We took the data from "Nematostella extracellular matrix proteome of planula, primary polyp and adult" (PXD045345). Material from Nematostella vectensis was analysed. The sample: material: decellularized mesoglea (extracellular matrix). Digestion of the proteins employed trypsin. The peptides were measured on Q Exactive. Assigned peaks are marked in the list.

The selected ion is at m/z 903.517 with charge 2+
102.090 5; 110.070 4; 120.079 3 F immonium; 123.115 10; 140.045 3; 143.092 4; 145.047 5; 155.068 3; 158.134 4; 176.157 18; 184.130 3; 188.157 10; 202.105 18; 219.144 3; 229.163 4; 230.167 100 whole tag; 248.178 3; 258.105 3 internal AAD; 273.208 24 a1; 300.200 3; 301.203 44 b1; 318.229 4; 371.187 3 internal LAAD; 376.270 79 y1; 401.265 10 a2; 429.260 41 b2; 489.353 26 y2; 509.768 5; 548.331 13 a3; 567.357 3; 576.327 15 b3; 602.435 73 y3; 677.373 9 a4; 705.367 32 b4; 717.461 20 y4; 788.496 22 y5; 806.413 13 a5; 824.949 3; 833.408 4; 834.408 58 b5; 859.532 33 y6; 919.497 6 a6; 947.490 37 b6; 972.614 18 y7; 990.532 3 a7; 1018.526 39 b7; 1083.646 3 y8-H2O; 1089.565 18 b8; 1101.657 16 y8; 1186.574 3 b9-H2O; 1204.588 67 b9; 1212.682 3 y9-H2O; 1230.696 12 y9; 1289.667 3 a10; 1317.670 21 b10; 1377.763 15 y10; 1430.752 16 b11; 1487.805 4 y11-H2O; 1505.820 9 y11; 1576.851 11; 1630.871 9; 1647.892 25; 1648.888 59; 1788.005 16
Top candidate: [TMT6plex]-AQFEELAADLLK[TMT6plex]
Confidence: good
Explained intensity: 79%
Bond coverage: 11 of 11
Measured neutral mass: 1805.019 Da
Stretches of unproven order: none